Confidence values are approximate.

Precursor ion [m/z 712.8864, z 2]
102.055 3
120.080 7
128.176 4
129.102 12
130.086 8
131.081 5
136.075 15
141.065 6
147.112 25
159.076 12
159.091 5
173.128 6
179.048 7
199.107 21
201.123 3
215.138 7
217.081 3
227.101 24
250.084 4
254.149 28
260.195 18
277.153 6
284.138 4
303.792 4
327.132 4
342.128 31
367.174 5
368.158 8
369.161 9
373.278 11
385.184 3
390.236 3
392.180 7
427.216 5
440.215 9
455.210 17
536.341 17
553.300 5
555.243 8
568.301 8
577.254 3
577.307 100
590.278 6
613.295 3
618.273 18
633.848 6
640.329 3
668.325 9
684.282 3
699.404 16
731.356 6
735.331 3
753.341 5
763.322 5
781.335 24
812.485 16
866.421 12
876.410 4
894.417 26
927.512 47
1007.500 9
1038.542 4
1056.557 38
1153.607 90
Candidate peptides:
  ASLPEDLYYLIK (confidence 99%)
Modifications: none; Theoretical neutral mass: 1423.7599 Da; Precursor error: -1.1 ppm; Share of listed intensity explained: 81%; Cleavages seen: 10 of 11; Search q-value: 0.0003; Specificity: one end was not made by the enzyme; Residues the ladder does not order: A1-S2
Fragment ions: y1 at 147.11 | y2 at 260.20 | y3 at 373.28 | y4 at 536.34 | y5 at 699.40 | y6 at 812.49 | y7 at 927.51 | y8 at 1056.56 | y9 at 1153.61 | y9^2+ at 577.31 | y10^2+ at 633.85 | b2 at 159.08 | y1-18 at 129.10 | y1-17 at 130.09 | y8-18 at 1038.54 | y9-18^2+ at 568.30 | b2-18 at 141.07 | b3-18 at 254.15 | a2 at 131.08 | SL-28 internal at 173.13 | PE-28 internal at 199.11 | SL internal at 201.12 | PE internal at 227.10 | LY internal at 277.15 | YY internal at 327.13 | PED internal at 342.13 | YLI internal at 390.24 | DLY internal at 392.18 | SLPE internal at 427.22 | LYY internal at 440.22 | LPED internal at 455.21 | LYYL internal at 553.30 | DLYY internal at 555.24 | PEDLY internal at 618.27 | PEDLYY internal at 781.34 | imm E at 102.06 | imm Y at 136.08

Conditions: The origin of the sample is Actinia fragacea. The sample: extract: SDT buffer protein extract, trypsin digest. Proteins were cut into peptides with trypsin. Spectra from Q Exactive HF, fragmentation method HCD.